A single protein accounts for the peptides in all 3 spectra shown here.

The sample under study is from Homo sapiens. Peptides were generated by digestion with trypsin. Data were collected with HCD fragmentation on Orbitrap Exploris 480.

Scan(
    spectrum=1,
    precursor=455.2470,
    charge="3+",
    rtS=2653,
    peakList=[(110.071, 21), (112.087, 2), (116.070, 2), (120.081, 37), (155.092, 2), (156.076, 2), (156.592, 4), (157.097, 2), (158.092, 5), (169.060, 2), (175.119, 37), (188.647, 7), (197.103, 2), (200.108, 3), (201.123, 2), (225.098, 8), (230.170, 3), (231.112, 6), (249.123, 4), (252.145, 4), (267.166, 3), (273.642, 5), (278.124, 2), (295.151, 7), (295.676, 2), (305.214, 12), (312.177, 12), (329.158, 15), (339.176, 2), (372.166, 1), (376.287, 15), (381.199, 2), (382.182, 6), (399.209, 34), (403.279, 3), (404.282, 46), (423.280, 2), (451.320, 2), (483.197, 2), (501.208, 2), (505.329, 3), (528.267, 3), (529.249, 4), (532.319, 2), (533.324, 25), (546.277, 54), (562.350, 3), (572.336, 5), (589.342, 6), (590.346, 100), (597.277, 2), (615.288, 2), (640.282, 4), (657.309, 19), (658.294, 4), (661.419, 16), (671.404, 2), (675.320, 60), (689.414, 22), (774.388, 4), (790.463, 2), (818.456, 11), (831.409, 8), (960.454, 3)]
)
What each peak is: 175.119 y1, 312.177 y2, 156.592 y2++, 399.209 y3, 200.108 y3++, 546.277 y4, 273.642 y4++, 675.320 y5, 774.388 y6, 831.409 y7, 960.454 y8, 404.282 b1, 533.324 b2, 590.346 b3, 689.414 b4, 818.456 b5, 158.092 y1-NH3, 295.151 y2-NH3, 381.199 y3-H2O, 382.182 y3-NH3, 528.267 y4-H2O, 529.249 y4-NH3, 657.309 y5-H2O, 658.294 y5-NH3, 329.158 y5-H2O++, 572.336 b3-H2O, 671.404 b4-H2O, 376.287 a1, 505.329 a2, 562.350 a3, 661.419 a4, 790.463 a5, 157.097 internal GV, 197.103 internal SH-CO, 225.098 internal SH, 372.166 internal FSH, 501.208 internal EFSH, 110.071 immonium H, 112.087 immonium R-NH3, 120.081 immonium F, 305.214 cleaved tag
Plausible peptides:
* [TMTpro]-VQ[Deamidated]GVEFSHR (very strong, 99%)

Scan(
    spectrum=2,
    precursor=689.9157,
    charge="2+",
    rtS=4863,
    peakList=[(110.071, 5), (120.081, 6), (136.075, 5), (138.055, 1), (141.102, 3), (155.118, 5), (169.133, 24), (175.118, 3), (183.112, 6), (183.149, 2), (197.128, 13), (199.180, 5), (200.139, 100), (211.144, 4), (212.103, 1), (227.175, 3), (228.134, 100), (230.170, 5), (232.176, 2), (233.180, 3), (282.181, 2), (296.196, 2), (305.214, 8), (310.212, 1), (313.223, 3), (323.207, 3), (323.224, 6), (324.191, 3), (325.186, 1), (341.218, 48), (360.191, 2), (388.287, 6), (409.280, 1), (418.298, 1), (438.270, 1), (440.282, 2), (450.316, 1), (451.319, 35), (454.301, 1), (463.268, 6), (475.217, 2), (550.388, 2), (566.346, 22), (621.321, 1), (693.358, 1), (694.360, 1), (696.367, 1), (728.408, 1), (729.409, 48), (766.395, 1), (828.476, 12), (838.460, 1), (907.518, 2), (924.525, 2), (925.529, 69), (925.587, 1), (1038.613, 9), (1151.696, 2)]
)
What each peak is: 451.319 y1, 566.346 y2, 729.409 y3, 828.476 y4, 925.529 y5, 463.268 y5++, 1038.613 y6, 1151.696 y7, 228.134 b2, 341.218 b3, 454.301 b4, 907.518 y5-H2O, 323.207 b3-H2O, 324.191 b3-NH3, 200.139 a2, 313.223 a3, 169.133 internal PV-CO, 183.149 internal LP-CO, 197.128 internal PV, 199.180 internal II-CO, 211.144 internal LP, 227.175 internal II, 310.212 internal LPV, 360.191 internal PVY, 475.217 internal PVYD, 136.075 immonium Y, 305.214 cleaved tag
Plausible peptides:
* NIILPVYDK[TMTpro] (very strong, 99%)

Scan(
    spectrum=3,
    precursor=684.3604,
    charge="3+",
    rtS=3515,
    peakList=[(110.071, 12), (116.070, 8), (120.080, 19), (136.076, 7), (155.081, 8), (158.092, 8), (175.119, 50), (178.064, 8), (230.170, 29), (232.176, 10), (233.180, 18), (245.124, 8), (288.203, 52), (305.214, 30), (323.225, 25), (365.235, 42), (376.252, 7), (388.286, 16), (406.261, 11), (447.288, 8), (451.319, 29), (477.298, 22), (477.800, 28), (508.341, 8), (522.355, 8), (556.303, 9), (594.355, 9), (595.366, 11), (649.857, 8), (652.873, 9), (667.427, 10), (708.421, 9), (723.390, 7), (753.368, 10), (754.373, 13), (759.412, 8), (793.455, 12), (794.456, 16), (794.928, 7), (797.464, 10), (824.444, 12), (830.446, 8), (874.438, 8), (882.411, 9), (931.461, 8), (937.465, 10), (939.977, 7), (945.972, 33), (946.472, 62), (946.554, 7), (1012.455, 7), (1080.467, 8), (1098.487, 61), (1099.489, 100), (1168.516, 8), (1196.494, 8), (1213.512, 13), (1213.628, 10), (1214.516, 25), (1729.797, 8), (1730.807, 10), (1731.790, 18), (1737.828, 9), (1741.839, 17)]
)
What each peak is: 175.119 y1, 753.368 y7, 882.411 y8, 1098.487 y10, 1213.512 y11, 406.261 b1, 477.298 b3++, 649.857 b6++, 723.390 b7++, 158.092 y1-NH3, 245.124 y2-NH3, 1080.467 y10-H2O, 1196.494 y11-NH3, 120.080 immonium F, 305.214 cleaved tag
Plausible peptides:
* [TMTpro]-TK[TMTpro]N[Deamidated]SEEFAAAMSR (very strong, 99%)

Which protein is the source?
Apolipoprotein B-100 (APOB, P04114).